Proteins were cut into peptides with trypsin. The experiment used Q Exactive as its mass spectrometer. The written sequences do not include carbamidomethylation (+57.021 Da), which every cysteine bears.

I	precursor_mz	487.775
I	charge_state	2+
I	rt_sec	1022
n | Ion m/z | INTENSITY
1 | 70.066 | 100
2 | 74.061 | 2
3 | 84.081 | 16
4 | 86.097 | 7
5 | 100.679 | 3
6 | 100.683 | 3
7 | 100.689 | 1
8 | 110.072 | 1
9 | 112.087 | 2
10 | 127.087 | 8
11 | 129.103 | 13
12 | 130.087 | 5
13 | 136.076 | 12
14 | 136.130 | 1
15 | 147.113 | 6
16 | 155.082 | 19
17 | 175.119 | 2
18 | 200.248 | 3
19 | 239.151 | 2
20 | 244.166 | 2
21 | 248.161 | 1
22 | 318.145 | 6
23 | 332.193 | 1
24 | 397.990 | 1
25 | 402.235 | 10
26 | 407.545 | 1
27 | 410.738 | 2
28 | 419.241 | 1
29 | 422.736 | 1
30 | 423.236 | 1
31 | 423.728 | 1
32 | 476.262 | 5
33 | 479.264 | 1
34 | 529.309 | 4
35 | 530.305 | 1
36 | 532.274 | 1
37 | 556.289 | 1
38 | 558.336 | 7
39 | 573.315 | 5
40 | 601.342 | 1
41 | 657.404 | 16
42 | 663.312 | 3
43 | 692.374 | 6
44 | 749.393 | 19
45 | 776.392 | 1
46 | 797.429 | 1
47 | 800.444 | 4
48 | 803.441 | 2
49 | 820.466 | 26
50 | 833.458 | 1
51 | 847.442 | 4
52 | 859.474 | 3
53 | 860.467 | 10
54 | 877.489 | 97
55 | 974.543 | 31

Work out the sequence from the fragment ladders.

The neutral mass is 973.535 Da for the 2+ precursor at m/z 487.775.

y fragments, read from the C-terminus, starting with one water and one proton (19.018):
y1 147.113: +128.095 = K
y2 248.161: +101.048 = T
y4 402.235: +154.074 = a gap that fits G + P (order open)
y5 558.336: +156.101 = R
y6 657.404: +99.068 = V
y7 820.466: +163.062 = Y
y8 877.489: +57.023 = G
The whole peptide (MH+) lies 97.05 above the last y ion, matching P

b ions in order from the N-terminus, measured from a proton (1.007):
b2 155.082: +154.075 = a gap that fits G + P (order open)
b3 318.145: +163.063 = Y
b5 573.315: +255.170 = a gap that fits R + V (order open)

These steps get as far as PGYVR<154.074>TK, leaving the gaps open.

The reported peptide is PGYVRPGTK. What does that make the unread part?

- PG: calculated 154.074, observed 154.074
Total: 973.535 Da calculated, 973.535 Da from the precursor.

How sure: high, 99%
Ions assigned: 147.113 -> y_1, 248.161 -> y_2, 402.235 -> y_4, 558.336 -> y_5, 657.404 -> y_6, 820.466 -> y_7, 410.738 -> y_7++, 877.489 -> y_8, 155.082 -> b_2, 318.145 -> b_3, 573.315 -> b_5, 129.103 -> y_1-H2O, 130.087 -> y_1-NH3, 803.441 -> y_7-NH3, 859.474 -> y_8-H2O, 860.467 -> y_8-NH3, 556.289 -> b_5-NH3, 127.087 -> a_2, 479.264 -> p-NH3++, 974.543 -> p, 419.241 -> internal-YVR, 476.262 -> internal-GYVR, 70.066 -> immonium P, 74.061 -> immonium T, 84.081 -> immonium K-NH3, 112.087 -> immonium R-NH3, 136.076 -> immonium Y